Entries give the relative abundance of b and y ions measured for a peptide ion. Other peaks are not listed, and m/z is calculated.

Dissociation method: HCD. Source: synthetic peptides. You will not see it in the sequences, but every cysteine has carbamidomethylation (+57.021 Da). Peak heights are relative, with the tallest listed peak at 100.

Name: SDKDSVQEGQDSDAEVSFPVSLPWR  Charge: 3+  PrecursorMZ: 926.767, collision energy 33
- 175.119:28 y1
- 203.066:4 b2
- 427.748:10 y7²⁺
- 458.251:24 y3
- 571.335:6 y4
- 632.289:9 b6
- 658.367:27 y5
- 757.436:12 y6
- 760.347:5 b7
- 854.488:100 y7
- 889.390:5 b8
- 1001.557:22 y8
- 1088.589:46 y9
- 1187.657:8 y10
- 1316.700:7 y11

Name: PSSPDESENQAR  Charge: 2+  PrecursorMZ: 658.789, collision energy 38
- 175.119:47 y1
- 185.092:51 b2
- 246.156:9 y2
- 272.124:24 b3
- 374.215:5 y3
- 488.258:29 y4
- 523.231:37 y9²⁺
- 566.747:7 y10²⁺
- 617.300:9 y5
- 704.332:52 y6
- 833.375:60 y7
- 948.402:53 y8
- 1045.454:100 y9
- 1132.487:31 y10
- 1219.519:53 y11

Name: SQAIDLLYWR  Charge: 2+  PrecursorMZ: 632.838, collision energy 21
- 175.119:8 y1
- 216.098:81 b2
- 287.135:58 b3
- 361.198:15 y2
- 400.219:24 b4
- 515.246:10 b5
- 524.262:43 y3
- 589.322:5 y9²⁺
- 628.330:13 b6
- 637.346:26 y4
- 741.414:14 b7
- 750.430:14 y5
- 865.457:76 y6
- 904.477:4 b8
- 978.541:50 y7
- 1049.578:100 y8

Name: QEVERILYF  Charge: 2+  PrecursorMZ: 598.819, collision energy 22
- 166.086:50 y1
- 258.108:19 b2
- 329.150:100 y2
- 357.177:5 b3
- 378.206:3 b6²⁺
- 434.748:19 b7²⁺
- 442.234:6 y3
- 470.269:3 y7²⁺
- 486.219:1 b4
- 516.280:49 b8²⁺
- 555.318:1 y4
- 642.321:3 b5
- 711.419:7 y5
- 755.405:8 b6
- 840.461:15 y6
- 868.489:48 b7
- 939.530:28 y7
- 1031.552:13 b8
- 1068.572:4 y8

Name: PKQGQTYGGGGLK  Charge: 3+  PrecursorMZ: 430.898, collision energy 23
- 147.113:6 y1
- 216.134:1 y5²⁺
- 226.155:7 b2
- 244.645:3 y6²⁺
- 260.197:1 y2
- 270.150:2 b5²⁺
- 317.218:2 y3
- 320.674:6 b6²⁺
- 326.177:16 y7²⁺
- 354.214:2 b3
- 374.240:3 y4
- 376.701:6 y8²⁺
- 402.206:9 b7²⁺
- 411.235:1 b4
- 430.717:10 b8²⁺
- 440.730:1 y9²⁺
- 488.283:100 y6
- 516.249:3 b11²⁺
- 533.270:4 y11²⁺
- 539.294:5 b5
- 572.791:1 b12²⁺
- 597.317:17 y12²⁺
- 640.341:9 b6
- 651.346:32 y7
- 752.394:14 y8
- 803.405:1 b7
- 1031.490:1 b11